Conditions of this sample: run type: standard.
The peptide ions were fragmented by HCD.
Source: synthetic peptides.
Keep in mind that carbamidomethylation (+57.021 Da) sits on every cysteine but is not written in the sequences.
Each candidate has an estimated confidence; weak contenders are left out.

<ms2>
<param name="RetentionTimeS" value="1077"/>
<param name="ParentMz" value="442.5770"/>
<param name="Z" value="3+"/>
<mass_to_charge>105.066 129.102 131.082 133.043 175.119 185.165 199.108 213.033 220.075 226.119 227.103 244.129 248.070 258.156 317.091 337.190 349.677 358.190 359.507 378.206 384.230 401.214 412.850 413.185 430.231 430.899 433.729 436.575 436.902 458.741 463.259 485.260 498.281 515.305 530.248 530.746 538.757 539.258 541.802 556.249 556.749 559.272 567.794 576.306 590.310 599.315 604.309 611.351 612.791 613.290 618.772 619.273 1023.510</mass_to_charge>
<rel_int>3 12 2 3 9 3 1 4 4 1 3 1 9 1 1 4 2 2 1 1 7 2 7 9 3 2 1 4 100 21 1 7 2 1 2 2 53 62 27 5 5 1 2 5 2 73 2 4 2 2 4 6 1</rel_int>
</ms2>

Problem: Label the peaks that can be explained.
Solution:
175.119  y1
401.214  y3
611.351  y5
384.230  y6^2
485.260  y8^2
541.802  y9^2
599.315  y10^2
244.129  b2
559.272  b5
358.190  b6^2
463.259  b8^2
576.306  b10^2
590.310  y10-18^2
226.119  b2-18
227.103  b2-17
349.677  b6-17^2
567.794  b10-17^2
436.575  p-18^3
436.902  p-17^3

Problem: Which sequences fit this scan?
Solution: {"KDLSDRPLPER": "firm, 99%"}

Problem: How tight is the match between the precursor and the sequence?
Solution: Expected m/z 442.5772; deviation -0.6 ppm.